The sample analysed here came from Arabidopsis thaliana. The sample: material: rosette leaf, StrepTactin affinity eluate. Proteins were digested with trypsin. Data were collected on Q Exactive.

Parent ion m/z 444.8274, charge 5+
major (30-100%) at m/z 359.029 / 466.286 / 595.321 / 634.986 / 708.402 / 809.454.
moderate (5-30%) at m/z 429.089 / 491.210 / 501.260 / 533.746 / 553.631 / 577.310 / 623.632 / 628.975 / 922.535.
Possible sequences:
1. FAVDEHNKNENLTLEYKR (prob. 0.90)
Mods: none | Precursor error: +1.6 ppm | Intensity explained: 62% | Backbone bonds with an ion: 7 of 17 | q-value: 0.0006 | Precursor neutral mass: 2219.101 Da | Order not shown by the fragments: F1-V3, D4-E5, H6-N11, Y16-R18
Marked peaks: 466.29 [y3] | 553.63 [y13 3+] | 577.31 [y4-H2O] | 595.32 [y4] | 634.99 [y15 3+] | 708.40 [y5] | 809.45 [y6] | 922.54 [y7]